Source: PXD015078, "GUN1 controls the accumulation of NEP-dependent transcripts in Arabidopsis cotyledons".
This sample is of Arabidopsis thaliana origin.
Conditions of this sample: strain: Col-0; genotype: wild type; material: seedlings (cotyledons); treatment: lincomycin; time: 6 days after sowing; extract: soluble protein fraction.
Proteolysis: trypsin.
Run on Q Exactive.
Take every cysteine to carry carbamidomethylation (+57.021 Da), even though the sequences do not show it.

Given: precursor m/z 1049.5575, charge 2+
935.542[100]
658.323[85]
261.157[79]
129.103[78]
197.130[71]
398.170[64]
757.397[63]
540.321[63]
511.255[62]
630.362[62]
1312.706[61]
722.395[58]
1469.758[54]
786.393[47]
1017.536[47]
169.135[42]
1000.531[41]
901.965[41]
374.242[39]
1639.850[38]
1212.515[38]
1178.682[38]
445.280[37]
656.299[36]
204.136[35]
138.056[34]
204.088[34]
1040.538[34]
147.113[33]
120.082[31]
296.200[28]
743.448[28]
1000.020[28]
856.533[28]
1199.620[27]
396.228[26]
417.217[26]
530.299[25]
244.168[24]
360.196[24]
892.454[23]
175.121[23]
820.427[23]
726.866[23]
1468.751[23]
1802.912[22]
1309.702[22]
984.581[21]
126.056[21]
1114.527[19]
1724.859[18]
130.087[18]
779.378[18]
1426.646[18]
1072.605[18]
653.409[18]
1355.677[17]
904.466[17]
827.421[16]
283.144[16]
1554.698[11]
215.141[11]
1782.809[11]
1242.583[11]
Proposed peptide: VPVYGICMGHQLLGQALGGK (firm, 99%)
Elemental formula: C93H152N26O25S2; Error: +6.7 ppm; Cleavages seen: 16 of 19; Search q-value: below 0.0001; Measured neutral mass: 2097.100 Da
Annotation: 147.113 y(1); 204.136 y(2); 261.157 y(3); 374.242 y(4); 445.280 y(5); 630.362 y(7); 743.448 y(8); 856.533 y(9); 984.581 y(10); 1178.682 y(12); 1309.702 y(13); 1469.758 y(14); 1639.850 y(16); 820.427 y(16) 2+; 1802.912 y(17); 901.965 y(17) 2+; 1000.020 y(19) 2+; 197.130 b(2); 296.200 b(3); 1114.527 b(10); 1242.583 b(11); 1355.677 b(12); 1468.751 b(13); 827.421 b(15) 2+; 1724.859 b(16); 129.103 y(1)-H2O; 130.087 y(1)-NH3; 726.866 y(14)-NH3 2+; 169.135 a(2); 1040.538 prec-H2O 2+; 360.196 internal PVY; 417.217 internal PVYG; 530.299 internal PVYGI